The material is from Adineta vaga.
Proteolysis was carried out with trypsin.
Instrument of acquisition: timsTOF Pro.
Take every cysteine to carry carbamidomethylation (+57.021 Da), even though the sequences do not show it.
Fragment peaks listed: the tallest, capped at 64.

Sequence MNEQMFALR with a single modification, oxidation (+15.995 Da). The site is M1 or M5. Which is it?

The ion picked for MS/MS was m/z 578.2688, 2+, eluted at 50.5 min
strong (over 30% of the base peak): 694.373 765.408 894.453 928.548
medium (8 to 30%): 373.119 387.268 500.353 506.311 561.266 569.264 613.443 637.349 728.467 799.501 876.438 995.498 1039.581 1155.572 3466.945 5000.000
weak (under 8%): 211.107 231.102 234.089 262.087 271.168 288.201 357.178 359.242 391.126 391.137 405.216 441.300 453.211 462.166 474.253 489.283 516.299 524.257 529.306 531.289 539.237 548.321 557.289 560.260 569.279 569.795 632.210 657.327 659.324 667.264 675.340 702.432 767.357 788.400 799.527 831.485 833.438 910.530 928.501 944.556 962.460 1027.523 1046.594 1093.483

The modification lies on M1, hence M[Oxidation]NEQMFALR. There is a fit between y5 at 637.349, y6 at 765.408 and y7 at 894.453 and M1, and none between y5 at 637.349, y6 at 765.408 and y7 at 894.453 and M5.

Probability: 99%
Explained peaks:
* 234.089 = a2
* 262.087 = b2
* 288.201 = y2
* 359.242 = y3
* 373.119 = b3-H2O
* 391.126 = b3
* 489.283 = y4-NH3
* 506.311 = y4
* 569.264 = precursor-H2O++
* 632.210 = b5-H2O
* 637.349 = y5
* 765.408 = y6
* 876.438 = y7-H2O
* 894.453 = y7